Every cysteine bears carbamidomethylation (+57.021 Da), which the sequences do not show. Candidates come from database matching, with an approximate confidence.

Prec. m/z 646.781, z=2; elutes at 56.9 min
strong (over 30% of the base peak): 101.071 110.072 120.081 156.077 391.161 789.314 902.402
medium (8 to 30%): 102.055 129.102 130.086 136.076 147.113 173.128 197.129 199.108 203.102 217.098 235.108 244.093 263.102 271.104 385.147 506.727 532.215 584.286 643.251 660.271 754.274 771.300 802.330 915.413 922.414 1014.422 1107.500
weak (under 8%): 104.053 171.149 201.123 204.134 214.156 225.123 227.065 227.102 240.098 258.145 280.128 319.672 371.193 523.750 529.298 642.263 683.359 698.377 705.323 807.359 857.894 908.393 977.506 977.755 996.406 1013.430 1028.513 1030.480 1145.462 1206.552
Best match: FDQIEQFNDH, 99%
Elemental formula: C57H77N15O20; Bonds covered: 8 of 9; From protein: Zinc finger and BTB domain-containing protein 20 (ZBTB20, Q9HC78); Species: Homo sapiens; Neutral mass: 1291.547 Da; Order not shown by the fragments: F1-D2
Fragment annotation:
ion	m/z
Imm-Q	101.071
Imm-E	102.055
Imm-H	110.072
Imm-F	120.081
y1	156.077
a2	235.108
int(DQ)	244.093
b2	263.102
y2	271.104
int(QIE)	371.193
y3	385.147
b3	391.161
y8-H2O++	506.727
y4	532.215
y5-H2O	642.263
y5-NH3	643.251
y5	660.271
y6-H2O	771.300
y6	789.314
y7	902.402
y8-NH3	1013.430

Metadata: The sample under study is from Homo sapiens. Recorded for this sample: method: Q Exactive, LC-MS/MS. Ion dissociation was performed by HCD.